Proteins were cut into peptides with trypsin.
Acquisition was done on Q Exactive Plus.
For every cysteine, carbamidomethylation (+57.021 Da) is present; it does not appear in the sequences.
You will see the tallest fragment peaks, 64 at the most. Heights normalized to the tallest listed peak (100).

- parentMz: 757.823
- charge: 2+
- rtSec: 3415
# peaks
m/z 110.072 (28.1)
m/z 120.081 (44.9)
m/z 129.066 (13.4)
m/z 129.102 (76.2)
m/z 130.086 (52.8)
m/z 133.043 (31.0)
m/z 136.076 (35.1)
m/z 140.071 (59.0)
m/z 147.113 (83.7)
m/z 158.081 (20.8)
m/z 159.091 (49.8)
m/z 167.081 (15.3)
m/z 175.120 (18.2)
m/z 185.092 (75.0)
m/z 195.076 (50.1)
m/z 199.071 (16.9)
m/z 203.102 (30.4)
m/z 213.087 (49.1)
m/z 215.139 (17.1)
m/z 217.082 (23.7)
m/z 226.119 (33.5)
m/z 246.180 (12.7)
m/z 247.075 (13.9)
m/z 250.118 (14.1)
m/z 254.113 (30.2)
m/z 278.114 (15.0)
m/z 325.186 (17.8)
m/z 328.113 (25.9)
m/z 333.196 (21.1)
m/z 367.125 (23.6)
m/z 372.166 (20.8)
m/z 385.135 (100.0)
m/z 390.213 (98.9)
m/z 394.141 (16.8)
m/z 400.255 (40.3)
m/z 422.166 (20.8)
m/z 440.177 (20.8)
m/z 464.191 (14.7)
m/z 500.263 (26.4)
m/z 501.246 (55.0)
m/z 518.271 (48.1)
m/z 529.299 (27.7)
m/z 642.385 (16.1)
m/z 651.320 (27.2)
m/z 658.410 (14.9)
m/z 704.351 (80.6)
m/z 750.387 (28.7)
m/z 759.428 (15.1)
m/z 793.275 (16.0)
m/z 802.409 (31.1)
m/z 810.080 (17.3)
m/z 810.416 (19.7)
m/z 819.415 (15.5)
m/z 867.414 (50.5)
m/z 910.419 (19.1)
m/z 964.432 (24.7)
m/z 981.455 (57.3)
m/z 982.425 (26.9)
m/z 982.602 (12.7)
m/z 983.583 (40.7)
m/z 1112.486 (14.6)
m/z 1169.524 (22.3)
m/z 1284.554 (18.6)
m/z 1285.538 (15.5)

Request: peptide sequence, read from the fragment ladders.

From precursor m/z 757.823 and charge 2+, the neutral mass comes to 1513.631 Da.

y series | from C-terminus | start H2O + H+ (19.018):
y1 147.113: +128.095 = K
y2 333.196: +186.083 = W
y3 390.213: +57.017 = G
y4 518.271: +128.058 = Q
y5 704.351: +186.080 = W
y6 867.414: +163.063 = Y
y7 981.455: +114.041 = N
y8 1112.486: +131.031 = M
y9 1169.524: +57.038 = G
y10 1284.554: +115.030 = D
From the end of the y ladder to the whole peptide (MH+): 230.08 = a gap, perhaps E + T

Partial sequence: [230.08]DGMNYWQGWK.

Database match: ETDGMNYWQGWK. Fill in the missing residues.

The gap of 230.08 is ET, calculated 230.090.
The peptide's calculated mass is 1513.630 Da.

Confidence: 0.99
Interpreted peaks: 385.135: b4-H2O+, 390.213: y3+, 147.113: y1+, 704.351: y5+, 129.102: y1-H2O+, 981.455: y7+, 501.246: y4-NH3+, 130.086: y1-NH3+, 867.414: y6+, 159.091: immonium W, 213.087: b2-H2O+, 518.271: y4+, 136.076: immonium Y, 203.102: a2+, 500.263: y4-H2O+, 328.113: b3-H2O+, 964.432: y7-NH3+, 217.082: int TD, 1169.524: y9+, 333.196: y2+, 372.166: int WQG, 1284.554: y10+, 199.071: int TD-H2O, 793.275: b7-H2O+, 278.114: int NY, 464.191: int NYW, 1112.486: y8+, 250.118: int NY-CO